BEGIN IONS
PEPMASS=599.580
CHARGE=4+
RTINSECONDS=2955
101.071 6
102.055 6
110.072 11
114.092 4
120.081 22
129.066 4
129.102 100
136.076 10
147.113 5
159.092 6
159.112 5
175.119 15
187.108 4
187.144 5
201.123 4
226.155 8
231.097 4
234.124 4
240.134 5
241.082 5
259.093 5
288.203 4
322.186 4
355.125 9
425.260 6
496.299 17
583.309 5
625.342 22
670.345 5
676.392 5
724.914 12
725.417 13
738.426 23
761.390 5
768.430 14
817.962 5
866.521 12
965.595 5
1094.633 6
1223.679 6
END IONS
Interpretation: IKEENFVSPKEEVKLEAHIR [very strong]
Modifications: none
Calculated monoisotopic mass: 2394.2907 Da
Explained intensity: 60%
Bonds covered: 14 of 19
Species: Homo sapiens
Measured neutral mass: 2394.291 Da
Fragment ions: imm(E) at 102.055, imm(H) at 110.072, imm(F) at 120.081, int. VS-28 at 159.112, y1 at 175.119, int. VS at 187.108, int. PK at 226.155, int. EE-28 at 231.097, int. EE-18 at 241.082, int. EE at 259.093, y2 at 288.203, int. AHI at 322.186, y3 at 425.260, y4 at 496.299, int. PKEEV at 583.309, y5 at 625.342, y11^2 at 676.392, y12^2 at 724.914, y12^2 13C at 725.417, y6 at 738.426, b6 at 761.390, y13^2 at 768.430, y14^2 at 817.962, y7 at 866.521, y8 at 965.595, y9 at 1094.633, y10 at 1223.679

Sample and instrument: The sample was obtained from Homo sapiens. Experimental condition: strain: HUVEC (primary human umbilical vein endothelial cells); material: endothelial cells; treatment: interleukin 1-beta; extract: nuclear protein fraction; method: label-free DDA, Q Exactive. Digested with trypsin. Fragmented using HCD.